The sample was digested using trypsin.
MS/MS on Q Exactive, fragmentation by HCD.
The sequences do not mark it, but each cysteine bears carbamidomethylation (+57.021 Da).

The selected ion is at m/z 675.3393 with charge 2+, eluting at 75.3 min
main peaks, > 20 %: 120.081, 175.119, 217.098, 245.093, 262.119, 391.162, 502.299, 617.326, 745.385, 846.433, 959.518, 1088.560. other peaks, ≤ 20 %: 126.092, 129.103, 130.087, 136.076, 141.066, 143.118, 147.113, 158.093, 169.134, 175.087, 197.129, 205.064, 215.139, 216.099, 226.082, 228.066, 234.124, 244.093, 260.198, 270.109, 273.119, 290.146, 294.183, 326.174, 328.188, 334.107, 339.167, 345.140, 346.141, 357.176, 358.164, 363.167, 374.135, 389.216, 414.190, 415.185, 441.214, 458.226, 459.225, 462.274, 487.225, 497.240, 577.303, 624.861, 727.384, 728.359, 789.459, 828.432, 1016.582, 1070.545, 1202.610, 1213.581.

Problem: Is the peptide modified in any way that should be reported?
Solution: Negative.

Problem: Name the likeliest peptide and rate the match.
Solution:
- FNELTQDLVDR, 0.99

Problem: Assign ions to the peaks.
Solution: {"F immonium": 120.08, "y7": 846.43, "b2": 262.12, "y1": 175.12, "y8": 959.52, "y4": 502.30, "b3": 391.16, "b2-NH3": 245.09, "y9": 1088.56, "y6": 745.39, "y5": 617.33, "int(NE)": 244.09, "b3-NH3": 374.14, "y2": 290.15, "y3": 389.22, "int(NEL)": 357.18, "y9-H2O": 1070.55, "a2": 234.12, "int(NE-H2O)": 226.08, "int(LT)": 215.14, "y6-NH3": 728.36, "y10": 1202.61, "int(LT-H2O)": 197.13, "int(NEL-H2O)": 339.17, "y2-NH3": 273.12, "int(NE-CO)": 216.10, "int(TQD)": 345.14, "a3": 363.17, "int(NELT)": 458.23, "y1-NH3": 158.09, "b4-NH3": 487.23, "int(DLV)": 328.19}

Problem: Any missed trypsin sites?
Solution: No missed cleavages.

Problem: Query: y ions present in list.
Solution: y1, y2, y3, y4, y5, y6, y7, y8, y9 and y10.